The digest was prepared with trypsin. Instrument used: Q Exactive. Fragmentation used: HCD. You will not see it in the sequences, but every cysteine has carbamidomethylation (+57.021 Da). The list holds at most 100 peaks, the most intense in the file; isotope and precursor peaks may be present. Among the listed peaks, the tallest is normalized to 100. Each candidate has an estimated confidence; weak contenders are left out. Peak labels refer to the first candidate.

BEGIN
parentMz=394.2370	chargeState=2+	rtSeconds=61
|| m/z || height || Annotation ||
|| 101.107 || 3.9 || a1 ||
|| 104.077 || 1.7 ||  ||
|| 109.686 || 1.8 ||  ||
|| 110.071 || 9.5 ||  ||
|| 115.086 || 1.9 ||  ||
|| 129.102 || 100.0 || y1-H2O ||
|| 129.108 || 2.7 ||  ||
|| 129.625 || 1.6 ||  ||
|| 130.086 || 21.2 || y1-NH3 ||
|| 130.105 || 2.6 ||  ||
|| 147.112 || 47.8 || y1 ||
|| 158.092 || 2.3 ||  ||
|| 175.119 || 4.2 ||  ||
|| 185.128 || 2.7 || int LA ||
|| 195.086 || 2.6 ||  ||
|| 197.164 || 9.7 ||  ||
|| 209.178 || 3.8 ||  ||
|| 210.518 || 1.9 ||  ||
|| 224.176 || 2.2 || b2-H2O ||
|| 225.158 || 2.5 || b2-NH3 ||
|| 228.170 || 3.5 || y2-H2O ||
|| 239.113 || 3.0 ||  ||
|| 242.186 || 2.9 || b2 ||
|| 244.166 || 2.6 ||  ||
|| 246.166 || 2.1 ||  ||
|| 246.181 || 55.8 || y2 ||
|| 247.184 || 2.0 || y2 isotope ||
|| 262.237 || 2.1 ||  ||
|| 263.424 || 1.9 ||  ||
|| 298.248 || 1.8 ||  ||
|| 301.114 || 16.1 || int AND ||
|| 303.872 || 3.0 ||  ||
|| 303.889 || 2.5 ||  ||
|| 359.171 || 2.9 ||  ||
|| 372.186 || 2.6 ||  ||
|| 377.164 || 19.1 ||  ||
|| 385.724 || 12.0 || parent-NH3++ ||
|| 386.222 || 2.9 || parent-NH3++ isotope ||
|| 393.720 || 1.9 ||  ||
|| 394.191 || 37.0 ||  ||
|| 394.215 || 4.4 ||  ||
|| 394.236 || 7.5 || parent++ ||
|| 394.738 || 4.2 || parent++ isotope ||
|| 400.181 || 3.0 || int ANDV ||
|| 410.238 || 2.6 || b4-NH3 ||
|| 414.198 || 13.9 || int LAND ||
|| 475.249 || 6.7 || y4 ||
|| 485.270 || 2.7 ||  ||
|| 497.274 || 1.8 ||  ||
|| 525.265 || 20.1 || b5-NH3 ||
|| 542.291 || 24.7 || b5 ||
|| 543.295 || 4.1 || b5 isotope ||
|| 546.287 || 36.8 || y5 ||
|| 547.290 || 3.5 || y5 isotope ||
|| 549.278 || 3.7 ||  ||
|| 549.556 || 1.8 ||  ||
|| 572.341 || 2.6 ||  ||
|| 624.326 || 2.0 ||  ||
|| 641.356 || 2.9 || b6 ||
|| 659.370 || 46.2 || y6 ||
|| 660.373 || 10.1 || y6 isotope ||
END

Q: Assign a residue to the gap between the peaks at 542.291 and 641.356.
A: The spacing of 99.065 matches valine (V), whose residue mass is 99.068.

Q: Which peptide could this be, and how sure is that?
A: KLANDVK, probability 99%